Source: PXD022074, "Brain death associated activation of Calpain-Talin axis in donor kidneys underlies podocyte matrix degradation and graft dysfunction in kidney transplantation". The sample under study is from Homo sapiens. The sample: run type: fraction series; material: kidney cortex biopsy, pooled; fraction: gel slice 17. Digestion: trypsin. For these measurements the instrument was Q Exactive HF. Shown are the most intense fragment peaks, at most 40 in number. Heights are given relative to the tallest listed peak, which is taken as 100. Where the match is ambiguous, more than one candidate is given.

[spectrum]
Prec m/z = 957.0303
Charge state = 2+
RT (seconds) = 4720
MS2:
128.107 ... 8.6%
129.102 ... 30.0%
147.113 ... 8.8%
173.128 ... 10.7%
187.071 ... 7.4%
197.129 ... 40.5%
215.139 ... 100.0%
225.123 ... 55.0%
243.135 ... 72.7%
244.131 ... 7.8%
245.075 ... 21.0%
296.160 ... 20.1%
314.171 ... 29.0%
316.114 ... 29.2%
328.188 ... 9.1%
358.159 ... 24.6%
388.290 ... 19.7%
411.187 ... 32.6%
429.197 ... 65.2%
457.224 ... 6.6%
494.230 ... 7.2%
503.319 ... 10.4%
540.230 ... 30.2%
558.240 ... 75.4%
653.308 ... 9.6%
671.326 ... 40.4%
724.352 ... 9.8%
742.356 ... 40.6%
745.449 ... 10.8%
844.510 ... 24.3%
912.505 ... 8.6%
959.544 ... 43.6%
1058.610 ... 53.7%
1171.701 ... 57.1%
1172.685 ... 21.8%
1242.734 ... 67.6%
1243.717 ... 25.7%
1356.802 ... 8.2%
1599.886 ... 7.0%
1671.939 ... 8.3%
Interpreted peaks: {"y(1)-H2O": 129.102, "y(1)": 147.113, "internal AD": 187.071, "a(2)": 215.139, "b(2)-H2O": 225.123, "b(2)": 243.135, "internal DK": 244.131, "internal DE": 245.075, "b(3)-H2O": 296.160, "b(3)": 314.171, "internal ADE": 316.114, "internal LVD": 328.188, "internal DEL": 358.159, "y(3)": 388.290, "b(4)-H2O": 411.187, "b(4)": 429.197, "y(4)": 503.319, "b(5)-H2O": 540.230, "b(5)": 558.240, "b(6)-H2O": 653.308, "b(6)": 671.326, "b(7)-H2O": 724.352, "b(7)": 742.356, "y(6)": 745.449, "y(7)": 844.510, "y(8)": 959.544, "y(9)": 1058.610, "y(10)": 1171.701, "y(11)": 1242.734, "y(14)": 1599.886}
Candidate sequences:
1. [Acetyl]-SLADELALVDVLEDKLK [85%]
2. something else [15%]
Modifications: acetylation on the N-terminus | Chemical formula: C85H145N19O30 | Theoretical neutral mass: 1912.0405 Da | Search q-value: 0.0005 | Source protein: L-lactate dehydrogenase B chain (LDHB, P07195) | Organism: Homo sapiens | Measured neutral mass: 1912.046 Da